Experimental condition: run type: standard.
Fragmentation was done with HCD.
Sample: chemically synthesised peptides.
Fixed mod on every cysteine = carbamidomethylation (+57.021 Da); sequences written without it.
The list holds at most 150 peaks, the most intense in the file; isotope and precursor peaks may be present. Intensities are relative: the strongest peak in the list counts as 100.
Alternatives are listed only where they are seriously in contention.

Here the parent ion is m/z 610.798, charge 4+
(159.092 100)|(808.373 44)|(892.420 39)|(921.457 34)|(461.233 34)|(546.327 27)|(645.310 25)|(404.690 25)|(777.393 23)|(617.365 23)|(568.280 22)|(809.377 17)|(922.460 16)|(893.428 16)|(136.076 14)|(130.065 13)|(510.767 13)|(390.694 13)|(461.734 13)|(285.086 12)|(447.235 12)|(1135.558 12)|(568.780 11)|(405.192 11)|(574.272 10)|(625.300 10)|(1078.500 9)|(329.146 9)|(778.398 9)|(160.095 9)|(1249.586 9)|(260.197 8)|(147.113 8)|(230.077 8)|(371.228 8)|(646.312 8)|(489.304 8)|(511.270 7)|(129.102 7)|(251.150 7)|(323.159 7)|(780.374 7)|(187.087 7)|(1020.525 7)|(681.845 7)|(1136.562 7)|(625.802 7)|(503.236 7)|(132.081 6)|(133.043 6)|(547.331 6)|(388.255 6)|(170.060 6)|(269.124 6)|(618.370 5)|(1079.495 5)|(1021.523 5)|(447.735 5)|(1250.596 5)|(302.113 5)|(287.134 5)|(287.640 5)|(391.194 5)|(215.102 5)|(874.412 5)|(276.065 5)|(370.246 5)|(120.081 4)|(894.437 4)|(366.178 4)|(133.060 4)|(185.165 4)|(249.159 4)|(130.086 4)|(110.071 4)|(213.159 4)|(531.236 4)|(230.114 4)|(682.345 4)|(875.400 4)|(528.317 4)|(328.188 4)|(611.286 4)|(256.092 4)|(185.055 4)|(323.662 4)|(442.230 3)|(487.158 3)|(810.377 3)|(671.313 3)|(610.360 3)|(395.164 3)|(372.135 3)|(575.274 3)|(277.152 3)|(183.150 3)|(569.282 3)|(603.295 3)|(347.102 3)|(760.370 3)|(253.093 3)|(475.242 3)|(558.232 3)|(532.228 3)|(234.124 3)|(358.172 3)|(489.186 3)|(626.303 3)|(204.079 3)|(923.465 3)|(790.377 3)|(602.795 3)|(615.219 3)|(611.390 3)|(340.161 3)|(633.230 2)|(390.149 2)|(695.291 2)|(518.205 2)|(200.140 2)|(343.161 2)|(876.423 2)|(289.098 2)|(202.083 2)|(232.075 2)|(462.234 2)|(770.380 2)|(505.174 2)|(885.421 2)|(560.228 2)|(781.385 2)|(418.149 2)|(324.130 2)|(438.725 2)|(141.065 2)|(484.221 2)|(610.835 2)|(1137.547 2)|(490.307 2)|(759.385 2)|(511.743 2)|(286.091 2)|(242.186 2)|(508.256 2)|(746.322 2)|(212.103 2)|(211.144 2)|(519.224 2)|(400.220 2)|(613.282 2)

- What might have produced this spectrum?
  LHDHAAYLVDNLWDCAGTQLK 99%

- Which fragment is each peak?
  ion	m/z
immonium H	110.071
y1-H2O	129.102
y1-NH3	130.086
immonium C(cam)	133.043
immonium Y	136.076
y1	147.113
immonium W	159.092
immonium W isotope	160.095
internal-LV-CO	185.165
internal-DN-CO	202.083
internal-CA-CO	204.079
internal-TQ-H2O	212.103
internal-LV	213.159
internal-VD	215.102
internal-DN	230.077
internal-TQ	230.114
internal-CA	232.075
y2-H2O	242.186
internal-YL-CO	249.159
b2	251.150
internal-HD	253.093
y2	260.197
internal-GTQ-H2O	269.124
internal-DC	276.065
internal-YL	277.152
internal-GTQ	287.134
b5++	287.640
internal-CAG	289.098
internal-WD	302.113
b6++	323.159
b6++ isotope	323.662
internal-DHA	324.130
internal-LVD	328.188
internal-VDN	329.146
internal-DNL	343.161
internal-DCA	347.102
internal-AGTQ	358.172
b3	366.178
y3-H2O	370.246
y3-NH3	371.228
y3	388.255
internal-HDH	390.149
internal-GTQL	400.220
b7++	404.690
b7++ isotope	405.192
internal-LVDN	442.230
b8++	461.233
b8++ isotope	461.734
b8++ 2nd isotope	462.234
a4	475.242
y4	489.304
y4 isotope	490.307
b4	503.236
b9++	510.767
b9++ isotope	511.270
y5-H2O	528.317
y9-NH3++	531.236
y5	546.327
y5 isotope	547.331
b10++	568.280
b10++ isotope	568.780
b10++ 2nd isotope	569.282
b5	574.272
b5 isotope	575.274
y6	617.365
y6 isotope	618.370
b11++	625.300
b11++ isotope	625.802
b11++ 2nd isotope	626.303
b6	645.310
b6 isotope	646.312
b12++	681.845
b12++ isotope	682.345
y7-H2O	759.385
y13++	760.370
y7	777.393
y7 isotope	778.398
a7	780.374
b7	808.373
b7 isotope	809.377
b7 2nd isotope	810.377
y8-H2O	874.412
y8-NH3	875.400
y8	892.420
y8 isotope	893.428
y8 2nd isotope	894.437
b8	921.457
b8 isotope	922.460
b8 2nd isotope	923.465
b9	1020.525
b9 isotope	1021.523
y9	1078.500
y9 isotope	1079.495
b10	1135.558
b10 isotope	1136.562
b11	1249.586
b11 isotope	1250.596

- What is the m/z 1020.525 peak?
  m/z 1020.525 is identified as b9, representing the first 9 residues (LHDHAAYLV), charge 1+.

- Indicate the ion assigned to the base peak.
  The ion immonium W accounts for m/z 159.092: the immonium ion of tryptophan.